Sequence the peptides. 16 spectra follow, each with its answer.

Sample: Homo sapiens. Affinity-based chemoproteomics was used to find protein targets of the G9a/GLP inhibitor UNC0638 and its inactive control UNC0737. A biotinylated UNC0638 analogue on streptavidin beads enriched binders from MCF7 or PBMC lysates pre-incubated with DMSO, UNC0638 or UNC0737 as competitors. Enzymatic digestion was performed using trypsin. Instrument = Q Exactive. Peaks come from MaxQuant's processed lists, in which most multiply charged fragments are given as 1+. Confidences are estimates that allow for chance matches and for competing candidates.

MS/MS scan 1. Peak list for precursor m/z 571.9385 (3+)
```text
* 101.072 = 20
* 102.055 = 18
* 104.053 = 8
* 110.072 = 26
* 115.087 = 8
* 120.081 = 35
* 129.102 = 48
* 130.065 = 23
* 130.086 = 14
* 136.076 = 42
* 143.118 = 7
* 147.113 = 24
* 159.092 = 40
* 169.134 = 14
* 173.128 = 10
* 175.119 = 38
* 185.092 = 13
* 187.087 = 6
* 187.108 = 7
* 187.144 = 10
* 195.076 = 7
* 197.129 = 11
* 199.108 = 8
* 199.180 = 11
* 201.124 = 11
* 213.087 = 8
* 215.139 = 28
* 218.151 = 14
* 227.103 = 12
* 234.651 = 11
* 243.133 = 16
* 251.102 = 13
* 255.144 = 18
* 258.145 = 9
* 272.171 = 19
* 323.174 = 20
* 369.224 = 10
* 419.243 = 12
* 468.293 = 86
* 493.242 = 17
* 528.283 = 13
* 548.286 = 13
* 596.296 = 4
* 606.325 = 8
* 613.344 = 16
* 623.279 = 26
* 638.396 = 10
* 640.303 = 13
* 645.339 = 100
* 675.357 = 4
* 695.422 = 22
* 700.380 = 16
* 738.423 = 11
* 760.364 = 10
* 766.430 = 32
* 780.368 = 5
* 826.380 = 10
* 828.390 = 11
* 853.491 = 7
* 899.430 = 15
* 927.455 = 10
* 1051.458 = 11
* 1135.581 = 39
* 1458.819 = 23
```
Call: QERPEWQDPELMR
Confidence in the match: 0.99
Intensity explained: 29%; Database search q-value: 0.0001; Residues whose order the peaks leave open: Q1-E5, L11-M12
Explained peaks:
101.072: a1
102.055: E immonium
104.053: M immonium
159.092: W immonium
175.119: y1
323.174: y5++
419.243: y3
548.286: y4
623.279: b5-NH3
640.303: b5
645.339: y5
760.364: y6
826.380: b6
1051.458: b8-H2O

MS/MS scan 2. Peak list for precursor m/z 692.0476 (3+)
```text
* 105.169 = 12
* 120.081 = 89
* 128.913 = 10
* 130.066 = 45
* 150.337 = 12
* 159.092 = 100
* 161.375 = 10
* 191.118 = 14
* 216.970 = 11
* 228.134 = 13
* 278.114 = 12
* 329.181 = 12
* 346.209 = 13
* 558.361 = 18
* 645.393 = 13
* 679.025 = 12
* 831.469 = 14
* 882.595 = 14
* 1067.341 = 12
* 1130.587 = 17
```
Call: FALASHFLWGLWSIVQAK
Confidence in the match: 0.90
Intensity explained: 67%; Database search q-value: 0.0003; Residues whose order the peaks leave open: F1-G10, I14-V15, Q16-K18
Explained peaks:
120.081: F immonium
159.092: W immonium
191.118: a2
228.134: internal VQ
329.181: y3-NH3
346.209: y3
558.361: y5
645.393: y6
831.469: y7
1130.587: b10

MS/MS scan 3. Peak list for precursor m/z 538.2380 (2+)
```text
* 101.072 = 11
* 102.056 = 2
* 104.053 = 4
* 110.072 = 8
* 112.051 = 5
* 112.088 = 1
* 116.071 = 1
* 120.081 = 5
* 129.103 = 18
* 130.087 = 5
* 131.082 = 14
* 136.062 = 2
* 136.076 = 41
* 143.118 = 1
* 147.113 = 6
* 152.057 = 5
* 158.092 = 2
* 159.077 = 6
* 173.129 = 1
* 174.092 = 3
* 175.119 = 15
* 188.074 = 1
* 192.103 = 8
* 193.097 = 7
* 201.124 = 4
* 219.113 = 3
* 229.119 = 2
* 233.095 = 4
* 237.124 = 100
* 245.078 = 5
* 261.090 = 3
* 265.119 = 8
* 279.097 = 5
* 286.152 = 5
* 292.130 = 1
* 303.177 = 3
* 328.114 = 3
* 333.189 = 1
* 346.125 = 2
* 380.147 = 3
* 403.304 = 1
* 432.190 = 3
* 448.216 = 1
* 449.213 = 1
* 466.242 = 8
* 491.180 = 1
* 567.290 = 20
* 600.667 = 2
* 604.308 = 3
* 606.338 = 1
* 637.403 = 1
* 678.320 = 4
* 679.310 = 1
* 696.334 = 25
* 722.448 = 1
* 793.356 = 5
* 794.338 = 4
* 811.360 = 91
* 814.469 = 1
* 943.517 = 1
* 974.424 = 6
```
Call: TYDETYQR
Confidence in the match: 0.99
Intensity explained: 74%; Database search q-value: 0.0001; Residues whose order the peaks leave open: none
Explained peaks:
101.072: Q immonium
102.056: E immonium
112.088: R-NH3 immonium
136.076: Y immonium
158.092: y1-NH3
175.119: y1
237.124: a2
245.078: internal DE
265.119: b2
279.097: internal YD
286.152: y2-NH3
292.130: internal YQ
303.177: y2
328.114: internal DET-H2O
346.125: internal DET
380.147: b3
449.213: y3-NH3
466.242: y3
491.180: b4-H2O
567.290: y4
678.320: y5-H2O
679.310: y5-NH3
696.334: y5
793.356: y6-H2O
794.338: y6-NH3
811.360: y6
974.424: y7

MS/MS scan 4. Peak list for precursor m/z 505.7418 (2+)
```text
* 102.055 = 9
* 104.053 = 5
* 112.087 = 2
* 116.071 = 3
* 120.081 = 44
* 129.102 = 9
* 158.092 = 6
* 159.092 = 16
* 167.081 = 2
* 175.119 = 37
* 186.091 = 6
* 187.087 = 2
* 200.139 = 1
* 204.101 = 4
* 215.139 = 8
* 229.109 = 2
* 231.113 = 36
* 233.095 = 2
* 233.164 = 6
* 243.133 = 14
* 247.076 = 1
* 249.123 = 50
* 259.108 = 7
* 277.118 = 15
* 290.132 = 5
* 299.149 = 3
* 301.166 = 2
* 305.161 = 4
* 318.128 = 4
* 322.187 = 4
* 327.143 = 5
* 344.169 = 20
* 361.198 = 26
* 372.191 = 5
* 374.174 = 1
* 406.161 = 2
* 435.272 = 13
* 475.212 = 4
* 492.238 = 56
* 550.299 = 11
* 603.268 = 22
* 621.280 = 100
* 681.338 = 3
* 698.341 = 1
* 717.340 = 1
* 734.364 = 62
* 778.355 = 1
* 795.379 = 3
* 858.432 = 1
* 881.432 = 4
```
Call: EFIEMWR
Confidence in the match: 0.99
Intensity explained: 80%; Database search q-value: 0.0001; Residues whose order the peaks leave open: none
Explained peaks:
102.055: a1
104.053: M immonium
112.087: R-NH3 immonium
120.081: F immonium
158.092: y1-NH3
159.092: W immonium
175.119: y1
215.139: internal IE-CO
243.133: internal IE
249.123: a2
259.108: b2-H2O
277.118: b2
290.132: internal MW-CO
318.128: internal MW
344.169: y2-NH3
361.198: y2
372.191: b3-H2O
374.174: internal IEM
475.212: y3-NH3
492.238: y3
603.268: y4-H2O
621.280: y4
717.340: y5-NH3
734.364: y5
881.432: y6

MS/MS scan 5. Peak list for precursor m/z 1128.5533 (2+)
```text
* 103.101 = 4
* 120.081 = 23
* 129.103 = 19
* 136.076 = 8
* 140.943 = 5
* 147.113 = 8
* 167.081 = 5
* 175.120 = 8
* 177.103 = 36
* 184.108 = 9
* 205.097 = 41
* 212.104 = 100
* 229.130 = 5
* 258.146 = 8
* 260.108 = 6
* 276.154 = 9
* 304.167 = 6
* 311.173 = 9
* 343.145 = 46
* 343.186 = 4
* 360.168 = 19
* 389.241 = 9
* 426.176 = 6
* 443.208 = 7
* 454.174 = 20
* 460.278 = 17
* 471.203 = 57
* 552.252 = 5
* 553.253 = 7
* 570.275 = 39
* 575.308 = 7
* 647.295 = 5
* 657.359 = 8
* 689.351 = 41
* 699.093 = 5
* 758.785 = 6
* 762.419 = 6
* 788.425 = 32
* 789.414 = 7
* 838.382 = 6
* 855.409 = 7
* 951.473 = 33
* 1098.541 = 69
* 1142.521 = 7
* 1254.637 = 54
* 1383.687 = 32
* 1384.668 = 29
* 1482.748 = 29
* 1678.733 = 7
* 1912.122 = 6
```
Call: GFVPNMQVEGVFYVNDALEK
Confidence in the match: 0.99
Intensity explained: 80%; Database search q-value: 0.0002; Residues whose order the peaks leave open: G1-F2, P4-Q7, G10-V11
Explained peaks:
120.081: F immonium
129.103: y1-H2O
136.076: Y immonium
147.113: y1
177.103: a2
184.108: internal PN-CO
205.097: b2
212.104: internal PN
258.146: y2-H2O
260.108: internal MQ
276.154: y2
304.167: b3
311.173: internal VPN
343.145: internal PNM
389.241: y3
460.278: y4
471.203: internal PNMQ
570.275: internal PNMQV
575.308: y5
689.351: y6
788.425: y7
855.409: b8-H2O
951.473: y8
1098.541: y9
1254.637: y11
1383.687: y12
1482.748: y13

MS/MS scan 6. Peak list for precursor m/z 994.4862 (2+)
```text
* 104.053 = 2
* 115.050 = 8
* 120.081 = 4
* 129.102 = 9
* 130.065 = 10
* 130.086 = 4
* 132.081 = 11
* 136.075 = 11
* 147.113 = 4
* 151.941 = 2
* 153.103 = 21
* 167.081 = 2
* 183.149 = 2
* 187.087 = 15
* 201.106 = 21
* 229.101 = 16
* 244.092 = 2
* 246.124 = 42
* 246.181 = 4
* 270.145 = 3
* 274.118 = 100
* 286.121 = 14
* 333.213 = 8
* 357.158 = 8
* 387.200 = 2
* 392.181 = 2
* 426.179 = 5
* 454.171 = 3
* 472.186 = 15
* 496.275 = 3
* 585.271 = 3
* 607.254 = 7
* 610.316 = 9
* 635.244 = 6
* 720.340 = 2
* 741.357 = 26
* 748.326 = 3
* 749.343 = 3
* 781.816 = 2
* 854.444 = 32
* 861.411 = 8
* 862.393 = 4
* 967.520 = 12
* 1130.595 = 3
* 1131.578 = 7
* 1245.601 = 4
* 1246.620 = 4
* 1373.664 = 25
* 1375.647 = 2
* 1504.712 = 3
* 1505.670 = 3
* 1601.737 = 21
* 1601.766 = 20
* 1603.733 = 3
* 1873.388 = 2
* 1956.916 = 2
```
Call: SWLPMGADYIIMNYSVK
Confidence in the match: 0.99
Intensity explained: 71%; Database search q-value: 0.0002; Residues whose order the peaks leave open: S1-W2, G6-A7
Explained peaks:
104.053: M immonium
129.102: y1-H2O
130.086: y1-NH3
136.075: Y immonium
147.113: y1
201.106: internal PM-CO
229.101: internal PM
244.092: internal GAD
246.124: a2
246.181: y2
274.118: b2
286.121: internal PMG
333.213: y3
357.158: internal PMGA
387.200: b3
392.181: internal DYI
472.186: internal PMGAD
496.275: y4
610.316: y5
635.244: internal PMGADY
741.357: y6
854.444: y7
967.520: y8
1130.595: y9
1245.601: y10
1373.664: y12
1504.712: y13
1601.766: y14

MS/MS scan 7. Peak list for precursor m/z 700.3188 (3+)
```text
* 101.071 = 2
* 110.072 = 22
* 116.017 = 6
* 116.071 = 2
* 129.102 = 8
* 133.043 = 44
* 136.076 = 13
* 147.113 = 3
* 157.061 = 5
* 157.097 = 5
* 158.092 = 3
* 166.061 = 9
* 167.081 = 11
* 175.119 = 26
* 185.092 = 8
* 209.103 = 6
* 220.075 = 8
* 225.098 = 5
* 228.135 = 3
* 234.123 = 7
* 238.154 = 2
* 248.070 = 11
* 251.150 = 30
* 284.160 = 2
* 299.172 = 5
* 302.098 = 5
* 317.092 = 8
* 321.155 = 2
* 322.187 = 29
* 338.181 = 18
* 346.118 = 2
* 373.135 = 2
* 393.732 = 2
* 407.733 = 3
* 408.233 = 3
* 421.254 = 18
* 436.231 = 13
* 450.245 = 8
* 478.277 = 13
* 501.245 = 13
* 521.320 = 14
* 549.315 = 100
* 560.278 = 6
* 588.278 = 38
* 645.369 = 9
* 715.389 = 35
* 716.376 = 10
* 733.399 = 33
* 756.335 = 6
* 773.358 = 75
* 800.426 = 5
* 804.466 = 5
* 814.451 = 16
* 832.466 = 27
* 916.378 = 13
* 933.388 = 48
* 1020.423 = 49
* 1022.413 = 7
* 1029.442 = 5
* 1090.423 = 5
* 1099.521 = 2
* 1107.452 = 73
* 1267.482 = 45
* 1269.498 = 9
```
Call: IHAVGAPSVC[Carbamidomethyl]SSC[Carbamidomethyl]GQSYYR
Confidence in the match: 0.99
Intensity explained: 86%; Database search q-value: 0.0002; Residues whose order the peaks leave open: I1-H2, P7-S8, G14-Q15
Explained peaks:
101.071: Q immonium
110.072: H immonium
129.102: internal VG-CO
133.043: C(cam) immonium
136.076: Y immonium
157.097: internal VG
158.092: y1-NH3
167.081: internal PS-H2O
175.119: y1
185.092: internal PS
209.103: internal HA
220.075: internal C[Carbamidomethyl]S-CO
228.135: internal AVG
248.070: internal C[Carbamidomethyl]S
251.150: b2
284.160: internal PSV
299.172: internal AVGA
321.155: y2-NH3
322.187: b3
338.181: y2
346.118: internal C[Carbamidomethyl]GQ
407.733: b9-H2O++
421.254: b4
478.277: b5
501.245: y3
521.320: a6
549.315: b6
588.278: y4
715.389: b8-H2O
733.399: b8
756.335: b15++
773.358: y6
804.466: a9
814.451: b9-H2O
832.466: b9
933.388: y7
1020.423: y8
1090.423: y9-NH3
1107.452: y9
1267.482: y10

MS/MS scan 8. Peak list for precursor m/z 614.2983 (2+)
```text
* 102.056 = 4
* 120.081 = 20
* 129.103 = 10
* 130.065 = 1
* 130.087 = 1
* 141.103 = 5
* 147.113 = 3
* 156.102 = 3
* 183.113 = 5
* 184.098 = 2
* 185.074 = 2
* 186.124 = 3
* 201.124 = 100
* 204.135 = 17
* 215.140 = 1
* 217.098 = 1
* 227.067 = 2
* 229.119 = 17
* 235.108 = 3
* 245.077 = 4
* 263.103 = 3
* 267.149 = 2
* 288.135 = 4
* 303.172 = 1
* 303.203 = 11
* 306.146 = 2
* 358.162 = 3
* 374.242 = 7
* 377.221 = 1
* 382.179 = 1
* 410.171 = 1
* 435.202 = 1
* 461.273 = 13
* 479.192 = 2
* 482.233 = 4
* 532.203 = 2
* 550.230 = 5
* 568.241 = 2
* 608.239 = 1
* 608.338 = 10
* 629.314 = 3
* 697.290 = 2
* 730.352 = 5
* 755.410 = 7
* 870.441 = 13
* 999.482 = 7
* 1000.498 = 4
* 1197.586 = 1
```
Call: DLEDFFSAVGK
Confidence in the match: 0.99
Intensity explained: 83%; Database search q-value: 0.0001; Residues whose order the peaks leave open: D1-L2
Explained peaks:
102.056: E immonium
120.081: F immonium
129.103: y1-H2O
130.087: y1-NH3
147.113: y1
186.124: y2-H2O
201.124: a2
204.135: y2
217.098: internal FS-H2O
227.067: internal ED-H2O
229.119: b2
235.108: internal FS
245.077: internal ED
263.103: internal DF
288.135: internal FSA-H2O
303.203: y3
306.146: internal FSA
358.162: b3
374.242: y4
382.179: internal FFS
410.171: internal DFF
461.273: y5
608.338: y6
755.410: y7
870.441: y8
999.482: y9

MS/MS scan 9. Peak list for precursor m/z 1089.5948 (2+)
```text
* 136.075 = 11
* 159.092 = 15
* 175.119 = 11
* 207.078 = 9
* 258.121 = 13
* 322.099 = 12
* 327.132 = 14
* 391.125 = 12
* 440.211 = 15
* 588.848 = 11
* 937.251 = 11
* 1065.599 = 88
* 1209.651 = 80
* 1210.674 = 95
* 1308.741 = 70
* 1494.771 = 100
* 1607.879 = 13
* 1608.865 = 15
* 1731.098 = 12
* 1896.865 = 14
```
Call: LLNETLGEVGSPGLLFYSLR
Confidence in the match: 0.90
Intensity explained: 60%; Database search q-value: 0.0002; Residues whose order the peaks leave open: L1-T5, G7-E8, G10-S11, P12-L19
Explained peaks:
136.075: Y immonium
175.119: y1
1065.599: y9
1209.651: y11
1308.741: y12
1494.771: y14
1607.879: y15

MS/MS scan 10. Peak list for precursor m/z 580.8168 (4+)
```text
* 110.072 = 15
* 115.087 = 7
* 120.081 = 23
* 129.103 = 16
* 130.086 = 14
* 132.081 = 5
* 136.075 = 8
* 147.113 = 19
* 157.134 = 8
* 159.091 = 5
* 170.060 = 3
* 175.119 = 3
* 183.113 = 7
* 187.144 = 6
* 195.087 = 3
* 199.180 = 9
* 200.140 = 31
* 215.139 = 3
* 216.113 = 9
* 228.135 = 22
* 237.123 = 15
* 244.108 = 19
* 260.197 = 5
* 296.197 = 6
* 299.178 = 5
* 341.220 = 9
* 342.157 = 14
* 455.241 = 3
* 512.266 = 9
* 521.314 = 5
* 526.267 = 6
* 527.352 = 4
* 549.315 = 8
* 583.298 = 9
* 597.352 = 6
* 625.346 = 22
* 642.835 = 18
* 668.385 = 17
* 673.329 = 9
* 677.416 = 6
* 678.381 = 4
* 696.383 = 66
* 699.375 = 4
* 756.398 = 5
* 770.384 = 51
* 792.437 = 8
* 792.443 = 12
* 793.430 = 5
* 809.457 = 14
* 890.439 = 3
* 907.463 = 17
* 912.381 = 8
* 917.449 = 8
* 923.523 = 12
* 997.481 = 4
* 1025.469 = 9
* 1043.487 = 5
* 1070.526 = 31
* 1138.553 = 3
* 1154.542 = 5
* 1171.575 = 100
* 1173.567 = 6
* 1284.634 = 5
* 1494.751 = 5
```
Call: FGHLGLAINLITYDDRFNLK
Confidence in the match: 0.99
Intensity explained: 67%; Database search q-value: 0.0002; Residues whose order the peaks leave open: F1-H3, F17-N18
Explained peaks:
110.072: H immonium
120.081: F immonium
129.103: y1-H2O
130.086: y1-NH3
136.075: Y immonium
147.113: y1
187.144: internal IT-CO
195.087: internal GH
200.140: internal IN-CO
215.139: internal IT
228.135: internal IN
260.197: y2
341.220: internal INL
342.157: b3
455.241: b4
512.266: b5
521.314: y4
597.352: a6
625.346: b6
642.835: y10++
668.385: a7
677.416: y5
678.381: b7-H2O
696.383: b7
699.375: y11++
756.398: y12++
792.437: y6
809.457: b8
890.439: y7-NH3
907.463: y7
1070.526: y8
1154.542: y9-NH3
1171.575: y9
1494.751: y12-NH3

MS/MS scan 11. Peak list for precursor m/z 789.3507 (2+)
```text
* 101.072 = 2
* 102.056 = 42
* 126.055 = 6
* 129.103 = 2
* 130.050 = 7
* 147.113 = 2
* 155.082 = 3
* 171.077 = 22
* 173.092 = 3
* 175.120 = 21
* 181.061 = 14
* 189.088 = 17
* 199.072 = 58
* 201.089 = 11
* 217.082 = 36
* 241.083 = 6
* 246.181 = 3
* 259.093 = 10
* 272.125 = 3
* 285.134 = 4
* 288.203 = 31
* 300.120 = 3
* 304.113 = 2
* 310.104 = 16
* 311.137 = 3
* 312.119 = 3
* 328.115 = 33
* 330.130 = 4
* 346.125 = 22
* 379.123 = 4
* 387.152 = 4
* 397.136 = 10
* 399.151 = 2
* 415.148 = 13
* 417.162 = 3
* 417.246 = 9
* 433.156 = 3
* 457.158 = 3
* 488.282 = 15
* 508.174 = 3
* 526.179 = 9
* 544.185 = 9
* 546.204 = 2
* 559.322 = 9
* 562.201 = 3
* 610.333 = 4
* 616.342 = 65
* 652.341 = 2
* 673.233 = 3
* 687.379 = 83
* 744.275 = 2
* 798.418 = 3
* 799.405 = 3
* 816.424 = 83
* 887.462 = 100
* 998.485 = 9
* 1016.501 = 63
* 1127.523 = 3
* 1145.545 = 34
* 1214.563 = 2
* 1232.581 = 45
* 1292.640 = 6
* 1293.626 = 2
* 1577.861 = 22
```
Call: ESESEEAEAGAAELR
Confidence in the match: 0.99
Intensity explained: 84%; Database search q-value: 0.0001; Residues whose order the peaks leave open: E1-S2
Explained peaks:
102.056: a1
173.092: internal EA-CO
175.120: y1
189.088: a2
199.072: b2-H2O
201.089: internal EA
217.082: b2
241.083: internal EE-H2O
259.093: internal EE
272.125: internal AEA
288.203: y2
304.113: internal SES
312.119: internal EEA-H2O
328.115: b3-H2O
330.130: internal EEA
346.125: b3
415.148: b4-H2O
417.162: internal SEEA
417.246: y3
433.156: b4
488.282: y4
544.185: b5-H2O
559.322: y5
562.201: b5
616.342: y6
673.233: b6-H2O
687.379: y7
744.275: b7-H2O
798.418: y8-H2O
816.424: y8
887.462: y9
998.485: y10-H2O
1016.501: y10
1145.545: y11
1214.563: y12-H2O
1232.581: y12

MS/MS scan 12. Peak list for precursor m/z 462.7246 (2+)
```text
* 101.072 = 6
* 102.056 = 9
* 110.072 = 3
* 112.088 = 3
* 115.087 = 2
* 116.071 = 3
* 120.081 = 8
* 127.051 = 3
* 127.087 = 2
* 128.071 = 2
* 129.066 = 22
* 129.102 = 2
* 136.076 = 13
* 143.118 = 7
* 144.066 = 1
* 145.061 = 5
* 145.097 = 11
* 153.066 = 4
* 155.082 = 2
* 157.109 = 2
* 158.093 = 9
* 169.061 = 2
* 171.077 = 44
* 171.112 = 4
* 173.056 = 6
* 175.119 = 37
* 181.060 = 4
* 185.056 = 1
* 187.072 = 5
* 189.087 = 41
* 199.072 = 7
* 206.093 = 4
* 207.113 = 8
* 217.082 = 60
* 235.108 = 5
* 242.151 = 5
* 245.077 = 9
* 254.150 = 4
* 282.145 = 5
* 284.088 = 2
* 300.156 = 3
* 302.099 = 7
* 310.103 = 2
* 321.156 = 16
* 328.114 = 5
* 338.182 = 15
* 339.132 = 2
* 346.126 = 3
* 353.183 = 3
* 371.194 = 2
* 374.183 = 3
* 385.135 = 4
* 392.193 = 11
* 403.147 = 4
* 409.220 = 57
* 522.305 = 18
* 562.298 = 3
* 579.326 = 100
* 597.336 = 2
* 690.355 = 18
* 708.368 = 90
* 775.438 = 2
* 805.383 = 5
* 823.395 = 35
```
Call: TDEGIAYR
Confidence in the match: 0.99
Intensity explained: 81%; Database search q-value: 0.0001; Residues whose order the peaks leave open: none
Explained peaks:
102.056: E immonium
112.088: R-NH3 immonium
136.076: Y immonium
143.118: internal GI-CO
157.109: y1-H2O
158.093: y1-NH3
169.061: internal EG-H2O
171.112: internal GI
175.119: y1
187.072: internal EG
189.087: a2
199.072: b2-H2O
207.113: internal AY-CO
217.082: b2
235.108: internal AY
242.151: internal GIA
245.077: internal DE
282.145: internal EGI-H2O
284.088: internal DEG-H2O
300.156: internal EGI
302.099: internal DEG
321.156: y2-NH3
328.114: b3-H2O
338.182: y2
346.126: b3
371.194: internal EGIA
385.135: b4-H2O
392.193: y3-NH3
403.147: b4
409.220: y3
522.305: y4
562.298: y5-NH3
579.326: y5
690.355: y6-H2O
708.368: y6
805.383: y7-H2O
823.395: y7

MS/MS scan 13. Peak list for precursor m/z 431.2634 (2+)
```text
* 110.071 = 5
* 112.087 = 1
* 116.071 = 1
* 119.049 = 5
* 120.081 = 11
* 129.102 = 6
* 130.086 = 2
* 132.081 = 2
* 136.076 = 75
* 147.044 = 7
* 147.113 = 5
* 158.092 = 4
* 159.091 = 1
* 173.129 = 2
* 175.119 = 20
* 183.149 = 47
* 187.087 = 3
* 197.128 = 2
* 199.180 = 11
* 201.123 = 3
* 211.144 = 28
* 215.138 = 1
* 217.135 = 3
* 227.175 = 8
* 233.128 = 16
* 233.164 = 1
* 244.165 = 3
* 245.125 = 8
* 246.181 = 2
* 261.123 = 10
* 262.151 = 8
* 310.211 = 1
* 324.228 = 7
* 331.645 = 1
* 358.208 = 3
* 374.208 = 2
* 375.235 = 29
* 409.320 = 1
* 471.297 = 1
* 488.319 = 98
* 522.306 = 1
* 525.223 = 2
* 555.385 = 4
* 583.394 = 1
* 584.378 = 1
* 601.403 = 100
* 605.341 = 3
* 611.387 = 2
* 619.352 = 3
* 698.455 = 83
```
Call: YPLLISR
Confidence in the match: 0.99
Intensity explained: 88%; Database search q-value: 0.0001; Residues whose order the peaks leave open: none
Explained peaks:
112.087: R-NH3 immonium
136.076: Y immonium
158.092: y1-NH3
173.129: internal IS-CO
175.119: y1
183.149: internal PL-CO
199.180: internal LL-CO
201.123: internal IS
211.144: internal PL
227.175: internal LL
233.128: a2
245.125: y2-NH3
261.123: b2
262.151: y2
324.228: internal PLL
358.208: y3-NH3
374.208: b3
375.235: y3
471.297: y4-NH3
488.319: y4
583.394: y5-H2O
584.378: y5-NH3
601.403: y5
698.455: y6

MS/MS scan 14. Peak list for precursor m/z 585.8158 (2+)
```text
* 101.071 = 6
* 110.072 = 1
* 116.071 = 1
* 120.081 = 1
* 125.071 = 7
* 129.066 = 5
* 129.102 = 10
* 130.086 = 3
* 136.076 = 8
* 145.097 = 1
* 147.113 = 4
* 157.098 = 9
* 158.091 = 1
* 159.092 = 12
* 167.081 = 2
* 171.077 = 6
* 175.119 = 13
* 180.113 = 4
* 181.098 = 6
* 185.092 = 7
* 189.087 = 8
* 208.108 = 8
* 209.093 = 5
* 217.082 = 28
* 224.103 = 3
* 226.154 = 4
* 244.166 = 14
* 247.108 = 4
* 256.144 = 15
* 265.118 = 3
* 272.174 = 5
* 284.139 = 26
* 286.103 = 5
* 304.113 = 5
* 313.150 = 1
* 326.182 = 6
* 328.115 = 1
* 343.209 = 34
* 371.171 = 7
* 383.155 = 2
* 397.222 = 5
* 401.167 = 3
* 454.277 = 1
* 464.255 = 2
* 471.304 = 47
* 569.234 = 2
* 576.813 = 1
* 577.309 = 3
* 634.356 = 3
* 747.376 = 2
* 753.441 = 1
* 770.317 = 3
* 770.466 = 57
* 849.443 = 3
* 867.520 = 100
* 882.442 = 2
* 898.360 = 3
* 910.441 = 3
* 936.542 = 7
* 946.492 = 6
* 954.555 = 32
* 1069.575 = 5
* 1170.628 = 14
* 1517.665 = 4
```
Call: TDSPWIKPAR
Confidence in the match: 0.99
Intensity explained: 77%; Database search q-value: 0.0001; Residues whose order the peaks leave open: W5-I6, P8-A9
Explained peaks:
157.098: internal SP-CO
158.091: y1-NH3
159.092: W immonium
167.081: internal SP-H2O
175.119: y1
185.092: internal SP
189.087: a2
217.082: b2
226.154: internal KP
256.144: internal PW-CO
284.139: internal PW
286.103: b3-H2O
304.113: b3
326.182: y3-NH3
343.209: y3
371.171: internal SPW
383.155: b4-H2O
397.222: internal PWI
401.167: b4
454.277: y4-NH3
471.304: y4
569.234: b5-H2O
576.813: precursor-H2O++
577.309: precursor-NH3++
753.441: y6-NH3
770.466: y6
867.520: y7
936.542: y8-H2O
954.555: y8
1069.575: y9
1170.628: precursor

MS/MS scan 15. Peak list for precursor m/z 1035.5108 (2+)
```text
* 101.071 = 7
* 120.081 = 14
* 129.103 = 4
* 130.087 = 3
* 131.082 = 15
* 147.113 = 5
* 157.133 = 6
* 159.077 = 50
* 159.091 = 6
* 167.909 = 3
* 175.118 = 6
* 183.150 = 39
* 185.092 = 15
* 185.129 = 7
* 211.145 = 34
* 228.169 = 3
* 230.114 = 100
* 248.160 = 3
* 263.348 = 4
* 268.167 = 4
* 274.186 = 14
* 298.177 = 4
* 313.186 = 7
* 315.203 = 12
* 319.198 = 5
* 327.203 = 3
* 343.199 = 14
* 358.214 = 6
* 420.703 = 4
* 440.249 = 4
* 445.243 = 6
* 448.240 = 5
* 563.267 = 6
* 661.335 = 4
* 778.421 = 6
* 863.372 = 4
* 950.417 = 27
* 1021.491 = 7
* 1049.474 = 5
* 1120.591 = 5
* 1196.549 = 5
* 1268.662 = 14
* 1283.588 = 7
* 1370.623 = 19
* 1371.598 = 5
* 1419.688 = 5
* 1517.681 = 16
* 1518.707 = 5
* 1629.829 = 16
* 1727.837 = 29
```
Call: SAALPIFSSFVSNWDEATK
Confidence in the match: 0.99
Intensity explained: 76%; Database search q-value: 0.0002; Residues whose order the peaks leave open: S1-A2, S12-W14
Explained peaks:
120.081: F immonium
129.103: y1-H2O
130.087: y1-NH3
131.082: a2
147.113: y1
157.133: internal AL-CO
159.077: b2
159.091: W immonium
183.150: internal LP-CO
185.129: internal AL
211.145: internal LP
230.114: b3
248.160: y2
315.203: a4
319.198: y3
343.199: b4
358.214: internal PIF
440.249: b5
445.243: internal PIFS
448.240: y4
563.267: y5
950.417: y8
1049.474: y9
1120.591: b11
1196.549: y10
1283.588: y11
1370.623: y12
1517.681: y13
1727.837: y15

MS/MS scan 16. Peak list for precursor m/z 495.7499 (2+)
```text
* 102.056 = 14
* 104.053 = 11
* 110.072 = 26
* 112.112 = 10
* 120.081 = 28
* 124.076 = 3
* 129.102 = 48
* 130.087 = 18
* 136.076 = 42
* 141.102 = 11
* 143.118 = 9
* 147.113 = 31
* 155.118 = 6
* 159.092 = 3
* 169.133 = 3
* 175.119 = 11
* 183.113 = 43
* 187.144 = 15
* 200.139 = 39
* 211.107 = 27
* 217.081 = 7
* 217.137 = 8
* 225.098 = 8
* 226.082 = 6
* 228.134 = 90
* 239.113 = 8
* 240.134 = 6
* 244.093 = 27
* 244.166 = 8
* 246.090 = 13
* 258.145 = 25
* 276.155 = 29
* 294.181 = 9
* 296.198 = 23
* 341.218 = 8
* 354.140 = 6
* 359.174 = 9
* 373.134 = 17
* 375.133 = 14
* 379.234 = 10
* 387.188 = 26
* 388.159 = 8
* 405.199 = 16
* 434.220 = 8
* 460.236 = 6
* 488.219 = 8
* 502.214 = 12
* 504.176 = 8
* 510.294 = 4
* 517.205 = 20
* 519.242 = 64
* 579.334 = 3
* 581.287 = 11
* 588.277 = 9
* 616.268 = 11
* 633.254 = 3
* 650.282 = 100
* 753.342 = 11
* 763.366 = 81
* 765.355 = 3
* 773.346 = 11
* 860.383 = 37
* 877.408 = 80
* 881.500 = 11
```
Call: INIMNEEK
Confidence in the match: 0.99
Intensity explained: 67%; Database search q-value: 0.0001; Residues whose order the peaks leave open: none
Explained peaks:
102.056: E immonium
104.053: M immonium
129.102: y1-H2O
130.087: y1-NH3
147.113: y1
200.139: a2
211.107: b2-NH3
226.082: internal NE-H2O
228.134: b2
244.093: internal NE
246.090: internal MN
258.145: y2-H2O
276.155: y2
341.218: b3
359.174: internal NIM
373.134: internal NEE
375.133: internal MNE
387.188: y3-H2O
405.199: y3
488.219: internal IMNE
502.214: y4-NH3
504.176: internal MNEE
519.242: y4
633.254: y5-NH3
650.282: y5
763.366: y6
860.383: y7-NH3
877.408: y7